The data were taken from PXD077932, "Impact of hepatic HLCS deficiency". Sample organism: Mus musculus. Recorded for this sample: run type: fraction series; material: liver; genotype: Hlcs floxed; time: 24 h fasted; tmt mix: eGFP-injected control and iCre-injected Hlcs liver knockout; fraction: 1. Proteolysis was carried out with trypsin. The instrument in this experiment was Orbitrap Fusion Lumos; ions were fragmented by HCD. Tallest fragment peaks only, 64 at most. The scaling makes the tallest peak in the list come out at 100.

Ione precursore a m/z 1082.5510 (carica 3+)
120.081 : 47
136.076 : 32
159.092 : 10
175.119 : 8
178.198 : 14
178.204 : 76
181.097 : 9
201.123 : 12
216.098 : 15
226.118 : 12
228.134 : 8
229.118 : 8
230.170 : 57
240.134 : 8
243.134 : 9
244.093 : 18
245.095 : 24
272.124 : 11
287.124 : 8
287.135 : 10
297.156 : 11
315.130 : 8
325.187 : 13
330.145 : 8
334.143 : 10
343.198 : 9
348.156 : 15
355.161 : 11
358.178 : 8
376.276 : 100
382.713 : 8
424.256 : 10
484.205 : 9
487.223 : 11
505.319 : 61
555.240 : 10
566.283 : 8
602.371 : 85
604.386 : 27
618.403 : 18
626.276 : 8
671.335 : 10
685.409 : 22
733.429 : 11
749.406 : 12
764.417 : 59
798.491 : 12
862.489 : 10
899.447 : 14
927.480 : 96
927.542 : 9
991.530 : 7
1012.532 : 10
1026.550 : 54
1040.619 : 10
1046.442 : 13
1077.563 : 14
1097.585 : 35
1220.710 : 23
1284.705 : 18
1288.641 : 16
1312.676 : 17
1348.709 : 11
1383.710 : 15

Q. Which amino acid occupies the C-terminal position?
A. Lysine, i.e. K.

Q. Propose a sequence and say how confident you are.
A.
1. AGLTVNDIDIFEINEAFASQAVYC(cam)VEK(tmt), probability 0.99

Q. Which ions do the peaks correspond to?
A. 120.08: F immonium | 136.08: Y immonium | 201.12: int(TV) | 216.10: int(SQ) | 228.13: int(IN) | 229.12: int(DI) | 230.17: intact tag | 243.13: int(EI) | 244.09: int(NE) | 287.14: int(ASQ) | 315.13: int(NEA) | 325.19: b4-H2O | 330.15: int(EAF-H2O) | 343.20: b4 | 348.16: int(EAF) | 376.28: y1 | 382.71: y4 2+ | 424.26: b5-H2O | 505.32: y2 | 604.39: y3 | 671.34: b7 | 764.42: y4 | 899.45: b9 | 927.48: y5 | 1012.53: b10 | 1026.55: y6 | 1097.59: y7 | 1288.64: b12 | 1312.68: y9 | 1383.71: y10

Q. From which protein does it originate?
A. 3-ketoacyl-CoA thiolase A, peroxisomal (Acaa1a, Q921H8), residues 332 to 358 (shared; other genes: 1).

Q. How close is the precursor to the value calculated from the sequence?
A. Calculation gives m/z 1082.5461, hence an error of +4.5 ppm.

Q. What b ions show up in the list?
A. b4, b7, b9, b10 and b12.